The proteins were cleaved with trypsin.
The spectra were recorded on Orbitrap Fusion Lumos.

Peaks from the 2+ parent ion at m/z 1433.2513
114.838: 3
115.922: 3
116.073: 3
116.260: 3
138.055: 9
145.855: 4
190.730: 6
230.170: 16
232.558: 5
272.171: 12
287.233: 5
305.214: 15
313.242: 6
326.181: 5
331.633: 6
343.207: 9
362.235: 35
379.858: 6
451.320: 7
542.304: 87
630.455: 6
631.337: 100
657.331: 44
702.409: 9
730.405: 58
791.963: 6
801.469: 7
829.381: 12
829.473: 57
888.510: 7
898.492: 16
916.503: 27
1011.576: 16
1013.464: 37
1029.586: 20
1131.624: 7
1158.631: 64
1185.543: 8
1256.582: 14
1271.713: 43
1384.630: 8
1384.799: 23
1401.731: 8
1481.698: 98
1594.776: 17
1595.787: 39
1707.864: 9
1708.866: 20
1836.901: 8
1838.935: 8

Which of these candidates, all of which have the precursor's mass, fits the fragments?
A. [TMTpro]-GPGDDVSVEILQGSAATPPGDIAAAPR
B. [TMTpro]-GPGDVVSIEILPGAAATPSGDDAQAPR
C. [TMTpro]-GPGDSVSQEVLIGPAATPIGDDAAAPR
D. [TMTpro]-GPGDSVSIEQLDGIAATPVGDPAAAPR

B
b and y ions matched in the spectrum: 4 for A, 21 for B, 4 for C and 4 for D.

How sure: 99%
Fragment assignments: y2 (272.171) | cleaved tag (305.214) | y3-NH3 (326.181) | y3 (343.207) | b1 (362.235) | y5 (542.304) | b4 (631.337) | y6 (657.331) | a5 (702.409) | b5 (730.405) | y8 (829.381) | b6 (829.473) | a7 (888.510) | b7-H2O (898.492) | b7 (916.503) | b8-H2O (1011.576) | y10 (1013.464) | b8 (1029.586) | b9 (1158.631) | y12 (1185.543) | y13 (1256.582) | b10 (1271.713) | b11 (1384.799) | y16 (1481.698) | y17 (1594.776) | y18 (1707.864) | y19 (1836.901)